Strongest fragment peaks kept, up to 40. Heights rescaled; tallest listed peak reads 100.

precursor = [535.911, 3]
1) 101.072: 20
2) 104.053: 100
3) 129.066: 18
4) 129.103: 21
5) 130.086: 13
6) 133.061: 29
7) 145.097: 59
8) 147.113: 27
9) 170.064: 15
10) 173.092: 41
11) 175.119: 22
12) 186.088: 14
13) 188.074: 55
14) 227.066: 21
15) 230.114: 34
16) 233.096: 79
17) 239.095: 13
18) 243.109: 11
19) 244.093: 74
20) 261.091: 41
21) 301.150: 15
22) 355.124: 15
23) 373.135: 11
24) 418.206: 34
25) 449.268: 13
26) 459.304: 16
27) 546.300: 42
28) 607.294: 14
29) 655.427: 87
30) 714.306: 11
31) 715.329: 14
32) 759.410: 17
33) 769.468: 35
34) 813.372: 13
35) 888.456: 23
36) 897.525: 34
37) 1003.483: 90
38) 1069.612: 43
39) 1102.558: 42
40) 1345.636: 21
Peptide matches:
- MEDQVDENVKNER (near certain)
Modified residues: none; Calculated monoisotopic mass: 1604.7100 Da; Explained intensity: 50%; Cleavages seen: 8 of 12; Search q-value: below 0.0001; From protein: Threonylcarbamoyladenosine tRNA methylthiotransferase MtaB (mtaB, P54462); Location: 343-355; Measured neutral mass: 1604.711 Da; Residues the ladder does not order: M1-E2, D3-Q4, N8-V9, N11-E12
Matched peaks: y1 +R (175.119) | y3 +NE (418.206) | y4 +K (546.300) | y6 +NV (759.410) | y7 +E (888.456) | y8 +D (1003.483) | y9 +V (1102.558) | y11 +DQ (1345.636) | b2 +ME (261.091) | y10-NH3^2 (607.294) | a2 (233.096) | internal DQ (244.093) | internal EDQ-H2O (355.124) | internal EDQ (373.135) | imm Q (101.072) | imm M (104.053)

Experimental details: Source organism: Bacillus subtilis subsp. subtilis str. 168. B. subtilis 168 cells crosslinked in cell with DSSO or untreated, lysed, native size-exclusion co-fractionation, trypsin digestion, C18 cleanup; label-free LC-MS/MS on Q Exactive HF with Ultimate 3000, 90 min gradient; MaxQuant peak lists. Proteolysis was carried out with trypsin.